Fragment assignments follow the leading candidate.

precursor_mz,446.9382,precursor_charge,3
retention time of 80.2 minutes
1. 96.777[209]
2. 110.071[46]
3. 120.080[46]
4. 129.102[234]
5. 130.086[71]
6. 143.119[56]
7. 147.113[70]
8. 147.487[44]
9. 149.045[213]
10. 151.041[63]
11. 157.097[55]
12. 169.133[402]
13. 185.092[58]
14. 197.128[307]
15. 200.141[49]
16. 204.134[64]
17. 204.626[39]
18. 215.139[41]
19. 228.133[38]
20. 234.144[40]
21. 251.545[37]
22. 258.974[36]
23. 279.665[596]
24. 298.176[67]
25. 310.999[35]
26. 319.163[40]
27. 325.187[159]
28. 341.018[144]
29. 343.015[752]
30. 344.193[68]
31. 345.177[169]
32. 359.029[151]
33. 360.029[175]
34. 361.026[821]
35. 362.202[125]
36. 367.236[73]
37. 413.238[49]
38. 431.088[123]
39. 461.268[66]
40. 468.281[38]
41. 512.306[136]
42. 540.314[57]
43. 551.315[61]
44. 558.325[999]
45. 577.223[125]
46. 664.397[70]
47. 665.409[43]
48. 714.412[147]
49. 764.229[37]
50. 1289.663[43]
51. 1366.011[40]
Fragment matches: [(147.113, "y1 +K"), (234.144, "y2 +S"), (362.202, "y3 +Q"), (461.268, "y4 +V"), (558.325, "y5 +P"), (279.665, "y5++"), (714.412, "y7 +GV"), (413.238, "b4"), (512.306, "b5 +V"), (129.102, "y1-H2O"), (130.086, "y1-NH3"), (344.193, "y3-H2O"), (345.177, "y3-NH3"), (540.314, "y5-H2O"), (185.092, "b2-H2O"), (298.176, "b3-H2O"), (664.397, "b7-H2O"), (325.187, "internal-PVQ"), (367.236, "internal-PVIG")]
Proposed peptides:
* TTLPVIGVPVQSK	0.99
Calculated monoisotopic mass: 1337.7919 Da | Mass error: +0.7 ppm | Explained intensity: 43% | Bond coverage: 8 of 12 | Protein match: N5-carboxyaminoimidazole ribonucleotide mutase (purE, P12044) | Location: 79-91 | Species: Bacillus subtilis | Observed mass: 1337.793 Da | Residues whose order the peaks leave open: T1-P4, G7-V8

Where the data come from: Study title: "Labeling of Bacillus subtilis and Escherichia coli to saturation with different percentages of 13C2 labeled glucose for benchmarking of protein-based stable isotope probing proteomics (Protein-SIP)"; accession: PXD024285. The study's record names Escherichia coli and Bacillus subtilis subsp. subtilis 6051-HGW. Conditions of this sample: strain: ATCC 6051; material: cells; medium: Bacillus minimal medium with glucose; treatment: glucose-2-13C labeling; dose: 0% 13C2 glucose (natural abundance). Cleavage enzyme: trypsin. How were the spectra acquired? On Q Exactive Plus, using HCD.